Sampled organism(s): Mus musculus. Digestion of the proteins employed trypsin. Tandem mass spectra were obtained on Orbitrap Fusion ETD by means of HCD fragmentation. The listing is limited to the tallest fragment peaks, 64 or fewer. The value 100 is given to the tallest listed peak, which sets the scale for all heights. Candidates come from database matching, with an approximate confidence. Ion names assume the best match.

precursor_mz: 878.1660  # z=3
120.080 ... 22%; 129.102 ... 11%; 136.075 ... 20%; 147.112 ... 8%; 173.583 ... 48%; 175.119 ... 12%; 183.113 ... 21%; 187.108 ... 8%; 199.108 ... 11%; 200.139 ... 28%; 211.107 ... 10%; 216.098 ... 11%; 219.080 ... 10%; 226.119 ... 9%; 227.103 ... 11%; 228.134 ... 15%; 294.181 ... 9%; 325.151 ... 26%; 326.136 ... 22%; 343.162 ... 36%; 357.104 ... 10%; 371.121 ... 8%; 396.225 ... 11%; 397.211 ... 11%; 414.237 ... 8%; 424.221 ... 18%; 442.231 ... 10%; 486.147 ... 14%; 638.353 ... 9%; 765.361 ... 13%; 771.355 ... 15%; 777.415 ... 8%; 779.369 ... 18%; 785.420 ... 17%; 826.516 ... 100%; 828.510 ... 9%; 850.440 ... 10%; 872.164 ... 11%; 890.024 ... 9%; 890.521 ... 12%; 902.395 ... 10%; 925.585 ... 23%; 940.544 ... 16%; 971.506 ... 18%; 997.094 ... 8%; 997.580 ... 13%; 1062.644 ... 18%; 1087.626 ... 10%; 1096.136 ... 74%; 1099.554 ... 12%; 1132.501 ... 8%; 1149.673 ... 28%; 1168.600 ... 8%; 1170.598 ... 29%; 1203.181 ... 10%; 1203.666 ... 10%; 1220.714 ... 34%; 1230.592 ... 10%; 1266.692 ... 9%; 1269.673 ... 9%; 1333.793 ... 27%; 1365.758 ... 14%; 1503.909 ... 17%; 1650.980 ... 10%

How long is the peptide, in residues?
Peptide length = 25 residues.

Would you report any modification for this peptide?
No, there is none to report.

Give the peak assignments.
imm F 120.08
y1 175.12
int PT 199.11
a2 200.14
b2-NH3 211.11
b2 228.13
b3-H2O 325.15
b3-NH3 326.14
b3 343.16
a4 414.24
b4-H2O 424.22
b4 442.23
y7 826.52
prec-H2O+++ 872.16
y17++ 890.02
y17++ 13C 890.52
y8 925.59
y18++ 940.54
y19++ 997.09
y9 1062.64
y21-NH3++ 1087.63
y21++ 1096.14
y10 1149.67
b12-H2O 1168.60
y23++ 1203.18
y11 1220.71
y12 1333.79
y14 1503.91
y15 1650.98

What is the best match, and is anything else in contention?
QVDVPTLTGAFGILASHVPTLQVLR
Match confidence: near certain

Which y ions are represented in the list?
y1, y7, y8, y9, y10, y11, y12, y14, y15, y17, y18, y19, y21 and y23.